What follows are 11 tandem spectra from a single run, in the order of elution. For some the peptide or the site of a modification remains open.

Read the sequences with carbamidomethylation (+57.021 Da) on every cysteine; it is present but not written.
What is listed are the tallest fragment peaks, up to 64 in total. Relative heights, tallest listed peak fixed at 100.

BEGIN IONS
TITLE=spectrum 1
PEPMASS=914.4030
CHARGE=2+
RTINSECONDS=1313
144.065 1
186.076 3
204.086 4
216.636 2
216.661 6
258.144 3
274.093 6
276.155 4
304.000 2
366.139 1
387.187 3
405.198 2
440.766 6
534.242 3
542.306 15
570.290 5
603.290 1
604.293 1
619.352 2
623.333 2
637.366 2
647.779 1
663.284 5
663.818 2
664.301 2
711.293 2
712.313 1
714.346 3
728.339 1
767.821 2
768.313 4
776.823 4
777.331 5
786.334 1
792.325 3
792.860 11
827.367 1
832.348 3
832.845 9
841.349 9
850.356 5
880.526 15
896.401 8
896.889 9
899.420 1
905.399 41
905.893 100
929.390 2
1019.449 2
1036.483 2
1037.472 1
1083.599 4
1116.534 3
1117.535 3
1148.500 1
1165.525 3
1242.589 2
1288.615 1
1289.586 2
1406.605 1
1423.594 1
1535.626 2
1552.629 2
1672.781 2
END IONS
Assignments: 258.144 is y2-H2O, 276.155 is y2, 387.187 is y3-H2O, 405.198 is y3, 534.242 is y4, 647.779 is b10 2+, 663.284 is y5, 663.818 is y10 2+, 712.313 is b11 2+, 728.339 is y11 2+, 767.821 is b12-H2O 2+, 768.313 is b6-H2O, 776.823 is b12 2+, 777.331 is b12 2+ M+1, 786.334 is b6, 792.325 is y6, 792.860 is y12 2+, 832.348 is b13-H2O 2+, 832.845 is b13-NH3 2+, 841.349 is b13 2+, 899.420 is b7, 905.399 is precursor-H2O 2+, 905.893 is precursor-NH3 2+, 929.390 is y7, 1019.449 is b8-NH3, 1036.483 is b8, 1148.500 is b9-NH3, 1165.525 is b9, 1406.605 is b11-NH3, 1423.594 is b11, 1535.626 is b12-NH3, 1552.629 is b12
Best match: QDEEQRLHEEEEEK (confidence 0.99)

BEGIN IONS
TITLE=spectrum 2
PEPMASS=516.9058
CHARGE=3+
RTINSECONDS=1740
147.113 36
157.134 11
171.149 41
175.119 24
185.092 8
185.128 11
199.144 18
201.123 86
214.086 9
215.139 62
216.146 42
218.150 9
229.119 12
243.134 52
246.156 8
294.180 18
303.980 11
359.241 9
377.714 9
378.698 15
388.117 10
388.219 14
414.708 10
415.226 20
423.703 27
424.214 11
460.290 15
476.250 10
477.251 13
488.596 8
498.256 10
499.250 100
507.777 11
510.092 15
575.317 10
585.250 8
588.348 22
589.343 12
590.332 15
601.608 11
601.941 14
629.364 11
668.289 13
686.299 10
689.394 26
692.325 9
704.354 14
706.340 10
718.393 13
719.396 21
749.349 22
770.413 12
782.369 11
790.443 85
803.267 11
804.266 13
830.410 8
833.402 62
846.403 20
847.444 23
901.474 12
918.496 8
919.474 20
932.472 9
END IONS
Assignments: 147.113 is y1, 201.123 is y2-NH3, 215.139 is a2, 218.150 is y2, 243.134 is b2, 770.413 is y7
Best match: IEEMEM(+15.99)TNSHLAK (confidence 0.70) / IEEM(+15.99)EMTNSHLAK (confidence 0.15)
Apparently also in the isolation window: VVEESELAR [z=2] - 175.119 is y1, 199.144 is b2, 246.156 is y2, 359.241 is y3, 575.317 is y5, 704.354 is y6, 833.402 is y7, 932.472 is y8

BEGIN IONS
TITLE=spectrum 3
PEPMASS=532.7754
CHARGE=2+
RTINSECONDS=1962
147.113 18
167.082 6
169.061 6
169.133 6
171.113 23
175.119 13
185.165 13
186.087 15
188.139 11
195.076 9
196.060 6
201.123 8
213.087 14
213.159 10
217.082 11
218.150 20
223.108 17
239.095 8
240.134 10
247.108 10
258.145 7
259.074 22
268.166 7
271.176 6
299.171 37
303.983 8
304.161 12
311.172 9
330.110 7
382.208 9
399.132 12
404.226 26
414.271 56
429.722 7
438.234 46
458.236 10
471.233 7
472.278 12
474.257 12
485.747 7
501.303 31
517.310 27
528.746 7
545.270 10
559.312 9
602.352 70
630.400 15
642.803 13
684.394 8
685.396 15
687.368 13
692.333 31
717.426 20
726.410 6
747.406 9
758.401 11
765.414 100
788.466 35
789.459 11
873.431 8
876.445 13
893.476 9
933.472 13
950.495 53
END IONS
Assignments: 175.119 is y1, 213.087 is b2-CH4SO, 259.074 is b2-H2O, 330.110 is b3-H2O, 404.226 is y3, 517.310 is y4, 630.400 is y5, 717.426 is y6, 788.466 is y7
Best match: EM(+15.99)ASLITQR (confidence 0.99)
Apparently also in the isolation window: LGQYTSPVAK [z=2] - 147.113 is y1, 171.113 is b2, 218.150 is y2, 299.171 is b3, 414.271 is y4, 501.303 is y5, 602.352 is y6, 765.414 is y7, 893.476 is y8, 950.495 is y9

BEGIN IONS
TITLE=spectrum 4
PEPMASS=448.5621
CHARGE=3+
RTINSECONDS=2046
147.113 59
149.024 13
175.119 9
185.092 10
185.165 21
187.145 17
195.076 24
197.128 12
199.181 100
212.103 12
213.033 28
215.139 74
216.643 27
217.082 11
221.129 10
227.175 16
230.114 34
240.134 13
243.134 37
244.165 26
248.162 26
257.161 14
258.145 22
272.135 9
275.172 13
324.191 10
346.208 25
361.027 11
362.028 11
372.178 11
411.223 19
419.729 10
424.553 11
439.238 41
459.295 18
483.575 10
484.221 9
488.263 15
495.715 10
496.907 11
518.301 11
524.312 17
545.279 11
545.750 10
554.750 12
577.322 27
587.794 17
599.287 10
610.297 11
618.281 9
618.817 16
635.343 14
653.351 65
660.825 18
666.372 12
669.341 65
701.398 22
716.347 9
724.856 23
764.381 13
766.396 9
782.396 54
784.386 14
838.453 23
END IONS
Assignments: 147.113 is y1, 258.145 is y2-H2O, 272.135 is b2, 484.221 is b4, 599.287 is b9 2+
Best match: RDPDEWRLEK (confidence 0.90)
Apparently also in the isolation window: LITQTFNHHNQLAQK [z=4] - 227.175 is b2, 275.172 is y2, 346.208 is y3, 459.295 is y4, 701.398 is y6, 838.453 is y7

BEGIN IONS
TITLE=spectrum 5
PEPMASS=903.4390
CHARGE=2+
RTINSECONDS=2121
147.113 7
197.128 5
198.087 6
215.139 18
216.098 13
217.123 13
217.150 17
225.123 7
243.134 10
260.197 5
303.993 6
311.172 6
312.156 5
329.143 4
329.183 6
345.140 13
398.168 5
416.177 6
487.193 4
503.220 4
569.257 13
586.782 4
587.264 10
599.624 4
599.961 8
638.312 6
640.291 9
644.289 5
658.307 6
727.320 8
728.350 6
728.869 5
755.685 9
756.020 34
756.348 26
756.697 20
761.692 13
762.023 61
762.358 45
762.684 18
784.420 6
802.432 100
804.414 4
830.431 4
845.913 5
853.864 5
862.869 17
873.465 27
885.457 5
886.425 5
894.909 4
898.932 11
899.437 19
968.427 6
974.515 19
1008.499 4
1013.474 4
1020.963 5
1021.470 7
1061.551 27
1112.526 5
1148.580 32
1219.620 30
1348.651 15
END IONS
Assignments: 147.113 is y1, 198.087 is SQ-H2O internal, 215.139 is a2, 216.098 is SQ internal, 225.123 is b2-H2O, 243.134 is b2, 260.197 is y2, 311.172 is LSQ-H2O internal, 312.156 is b3-H2O, 329.143 is QEA internal, 329.183 is LSQ internal, 345.140 is SQE internal, 416.177 is SQEA internal, 569.257 is b5-H2O, 587.264 is b5, 640.291 is b6-H2O, 658.307 is b6, 727.320 is b7-H2O, 784.420 is y8-H2O, 802.432 is y8, 873.465 is y9, 974.515 is y10, 1061.551 is y11, 1148.580 is y12, 1219.620 is y13, 1348.651 is y14
Best match: ELSQEASSTAPGSEATIK (confidence 0.99)

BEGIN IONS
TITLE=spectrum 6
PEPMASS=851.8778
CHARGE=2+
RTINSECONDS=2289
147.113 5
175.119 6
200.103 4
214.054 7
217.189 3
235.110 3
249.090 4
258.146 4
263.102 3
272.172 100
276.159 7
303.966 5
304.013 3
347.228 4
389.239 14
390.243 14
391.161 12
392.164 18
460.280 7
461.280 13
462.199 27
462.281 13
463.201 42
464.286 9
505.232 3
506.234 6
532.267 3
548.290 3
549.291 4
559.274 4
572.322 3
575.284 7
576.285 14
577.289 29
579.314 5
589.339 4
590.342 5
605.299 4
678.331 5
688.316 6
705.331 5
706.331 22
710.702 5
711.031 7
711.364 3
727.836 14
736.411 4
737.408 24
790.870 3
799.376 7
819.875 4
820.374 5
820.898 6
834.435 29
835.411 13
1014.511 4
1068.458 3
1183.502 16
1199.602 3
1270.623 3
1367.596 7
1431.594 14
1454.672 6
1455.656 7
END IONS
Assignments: 175.119 is y1, 249.090 is b2, 272.172 is y2, 727.836 is y13 2+, 819.875 is precursor-CH4SO 2+, 820.374 is precursor-CH4SO 2+ M+1, 1014.511 is y8, 1068.458 is b10, 1367.596 is b13-CH4SO, 1431.594 is b13, 1454.672 is y13
Best match: TM(+15.99)PGGNDHEIFTDPR (confidence 0.90)

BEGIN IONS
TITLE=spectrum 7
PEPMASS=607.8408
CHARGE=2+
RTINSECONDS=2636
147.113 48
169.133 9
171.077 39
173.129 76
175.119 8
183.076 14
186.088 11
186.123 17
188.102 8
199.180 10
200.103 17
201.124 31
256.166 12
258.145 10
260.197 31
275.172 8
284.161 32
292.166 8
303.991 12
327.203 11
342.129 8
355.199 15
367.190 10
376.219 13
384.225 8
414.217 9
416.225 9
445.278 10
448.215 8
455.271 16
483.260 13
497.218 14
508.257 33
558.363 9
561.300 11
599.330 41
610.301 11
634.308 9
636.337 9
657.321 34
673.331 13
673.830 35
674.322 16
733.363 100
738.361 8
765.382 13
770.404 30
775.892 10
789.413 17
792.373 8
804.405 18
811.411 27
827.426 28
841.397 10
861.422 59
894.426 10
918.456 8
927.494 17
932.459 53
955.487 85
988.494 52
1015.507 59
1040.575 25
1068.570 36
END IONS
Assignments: 147.113 is y1, 260.197 is y2, 414.217 is b7 2+, 445.278 is y4, 558.363 is y5, 599.330 is precursor-NH3 2+, 657.321 is b5, 770.404 is b6, 827.426 is b7, 927.494 is a8, 955.487 is b8, 1040.575 is a9, 1068.570 is b9
Best match: RLEEELGQLK (confidence 0.99)
Apparently also in the isolation window: IMHDIQTSEEM(+15.99)LTQK [z=3] - 275.172 is y2, 376.219 is y3, 497.218 is b4, 610.301 is b5, 636.337 is y5, 738.361 is b6, 765.382 is y6, 894.426 is y7

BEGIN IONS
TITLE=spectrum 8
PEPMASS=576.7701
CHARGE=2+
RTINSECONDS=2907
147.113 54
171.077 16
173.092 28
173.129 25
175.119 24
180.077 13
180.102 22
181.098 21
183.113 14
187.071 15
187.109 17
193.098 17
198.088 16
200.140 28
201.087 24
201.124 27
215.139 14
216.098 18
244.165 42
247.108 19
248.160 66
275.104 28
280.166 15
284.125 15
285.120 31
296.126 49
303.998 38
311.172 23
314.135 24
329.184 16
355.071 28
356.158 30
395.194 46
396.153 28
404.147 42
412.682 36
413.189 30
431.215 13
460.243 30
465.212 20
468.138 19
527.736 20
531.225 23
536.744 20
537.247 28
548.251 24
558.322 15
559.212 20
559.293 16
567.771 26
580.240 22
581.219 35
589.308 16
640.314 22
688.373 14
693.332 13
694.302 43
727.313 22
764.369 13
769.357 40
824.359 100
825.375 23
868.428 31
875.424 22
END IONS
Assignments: 147.113 is y1, 187.109 is y2-NH3, 198.088 is b2-H2O, 216.098 is b2, 311.172 is b3-H2O, 329.184 is b3, 412.682 is y7 2+, 465.212 is y4, 580.240 is y5, 727.313 is y6, 824.359 is y7
Best match: QSLPFDTCGK (confidence 0.99)

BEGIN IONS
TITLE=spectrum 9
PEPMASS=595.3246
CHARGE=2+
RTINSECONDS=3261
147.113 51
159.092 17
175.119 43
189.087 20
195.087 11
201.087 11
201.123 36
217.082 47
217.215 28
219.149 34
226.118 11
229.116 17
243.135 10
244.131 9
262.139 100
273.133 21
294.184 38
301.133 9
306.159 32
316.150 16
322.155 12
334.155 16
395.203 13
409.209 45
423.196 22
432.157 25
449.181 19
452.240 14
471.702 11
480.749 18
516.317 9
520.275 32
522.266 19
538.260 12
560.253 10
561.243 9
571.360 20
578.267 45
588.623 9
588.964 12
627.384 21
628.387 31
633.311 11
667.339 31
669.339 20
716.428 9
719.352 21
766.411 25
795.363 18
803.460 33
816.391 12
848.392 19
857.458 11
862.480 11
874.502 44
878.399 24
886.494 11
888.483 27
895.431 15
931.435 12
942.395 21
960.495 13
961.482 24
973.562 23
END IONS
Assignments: 175.119 is y1, 189.087 is b2, 516.317 is y4, 886.494 is b8, 888.483 is y7
Best match: STLKDEVIER (confidence 0.90)

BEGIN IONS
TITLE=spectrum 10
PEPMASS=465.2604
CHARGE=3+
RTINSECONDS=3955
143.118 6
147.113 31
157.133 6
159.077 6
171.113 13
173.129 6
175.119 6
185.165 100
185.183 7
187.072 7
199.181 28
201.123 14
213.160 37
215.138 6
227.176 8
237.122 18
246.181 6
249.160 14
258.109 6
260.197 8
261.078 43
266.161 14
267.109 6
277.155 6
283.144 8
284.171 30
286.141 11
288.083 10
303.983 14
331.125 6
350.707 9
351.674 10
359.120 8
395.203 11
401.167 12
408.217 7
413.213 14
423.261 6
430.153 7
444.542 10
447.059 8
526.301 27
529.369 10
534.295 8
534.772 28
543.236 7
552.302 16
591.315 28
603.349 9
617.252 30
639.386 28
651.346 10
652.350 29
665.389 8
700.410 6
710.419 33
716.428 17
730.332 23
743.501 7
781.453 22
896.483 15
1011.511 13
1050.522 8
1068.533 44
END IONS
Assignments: 143.118 is LG-CO internal, 147.113 is y1, 159.077 is DA-CO internal, 171.113 is LG internal, 185.165 is a2, 187.072 is DA internal, 199.181 is LL-CO internal, 213.160 is b2, 227.176 is LL internal, 258.109 is DAA internal, 266.161 is y2-H2O, 267.109 is EH internal, 284.171 is y2, 286.141 is LGD internal, 288.083 is GDD internal, 359.120 is GDDA internal, 395.203 is y3-H2O, 401.167 is LGDD internal, 413.213 is y3, 526.301 is y4, 534.772 is y10 2+, 591.315 is y11 2+, 639.386 is y5, 710.419 is y6, 781.453 is y7, 896.483 is y8, 1011.511 is y9, 1050.522 is y10-H2O, 1068.533 is y10
Best match: VLLGDDAALLEHK (confidence 0.99)

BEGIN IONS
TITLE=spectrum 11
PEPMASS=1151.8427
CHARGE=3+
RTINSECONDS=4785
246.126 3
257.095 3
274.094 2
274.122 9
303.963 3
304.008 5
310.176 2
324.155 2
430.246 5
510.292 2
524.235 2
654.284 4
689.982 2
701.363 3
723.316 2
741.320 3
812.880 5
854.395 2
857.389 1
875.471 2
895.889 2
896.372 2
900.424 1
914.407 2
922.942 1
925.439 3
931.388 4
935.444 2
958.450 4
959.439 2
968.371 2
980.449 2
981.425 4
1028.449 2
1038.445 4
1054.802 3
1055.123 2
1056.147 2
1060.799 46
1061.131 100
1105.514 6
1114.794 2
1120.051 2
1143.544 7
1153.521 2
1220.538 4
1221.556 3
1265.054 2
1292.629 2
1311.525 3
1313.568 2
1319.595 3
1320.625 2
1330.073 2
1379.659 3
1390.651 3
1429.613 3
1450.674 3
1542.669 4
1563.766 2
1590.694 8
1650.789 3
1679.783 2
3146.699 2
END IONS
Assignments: 246.126 is a2, 274.122 is b2, 430.246 is y3, 701.363 is y6, 812.880 is y14 2+, 935.444 is y17 2+, 958.450 is y8, 1028.449 is y28 3+, 1060.799 is y29 3+, 1061.131 is y29 3+ M+1, 1105.514 is y9, 1220.538 is y10, 1319.595 is y11, 1390.651 is y12, 1590.694 is y29 2+
Best match: LCPPEAEEEADVEDASSPHAVDFPCPSSPWK (confidence 0.90)

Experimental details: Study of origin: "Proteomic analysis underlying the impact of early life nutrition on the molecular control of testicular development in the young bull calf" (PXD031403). The biological material was derived from Bos taurus. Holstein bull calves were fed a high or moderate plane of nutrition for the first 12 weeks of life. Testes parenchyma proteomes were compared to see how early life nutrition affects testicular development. Experimental condition: material: testes parenchyma. The digest was prepared with trypsin. Data were collected with HCD fragmentation on Q Exactive.